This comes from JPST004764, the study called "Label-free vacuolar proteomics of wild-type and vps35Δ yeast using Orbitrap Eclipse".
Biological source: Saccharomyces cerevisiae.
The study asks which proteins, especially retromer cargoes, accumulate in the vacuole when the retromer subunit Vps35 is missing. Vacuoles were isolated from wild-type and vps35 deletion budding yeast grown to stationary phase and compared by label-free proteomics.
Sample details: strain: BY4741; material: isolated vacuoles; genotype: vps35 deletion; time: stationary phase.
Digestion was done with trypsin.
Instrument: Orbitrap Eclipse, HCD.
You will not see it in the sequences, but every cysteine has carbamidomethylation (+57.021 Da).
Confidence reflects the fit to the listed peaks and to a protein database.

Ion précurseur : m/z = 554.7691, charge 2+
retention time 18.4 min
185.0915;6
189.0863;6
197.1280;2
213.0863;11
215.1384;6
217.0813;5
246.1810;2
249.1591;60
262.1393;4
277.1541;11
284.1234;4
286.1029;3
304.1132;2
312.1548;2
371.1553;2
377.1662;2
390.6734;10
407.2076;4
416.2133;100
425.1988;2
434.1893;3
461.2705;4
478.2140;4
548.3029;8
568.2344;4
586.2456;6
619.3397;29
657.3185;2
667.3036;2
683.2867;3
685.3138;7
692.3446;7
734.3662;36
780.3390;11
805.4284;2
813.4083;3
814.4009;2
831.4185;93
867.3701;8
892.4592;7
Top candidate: SESITITN[Deamidated]DK
Conf.: 75%
Lower-ranked matches: other (prob. 25%)
Explained peaks: 692.3446 y6+, 892.4592 y8+, 189.0863 a2+, 217.0813 b2+, 262.1393 y2+, 478.2140 y4+, 286.1029 b3-H2O+, 304.1132 b3+, 805.4284 y7+, 377.1662 y3+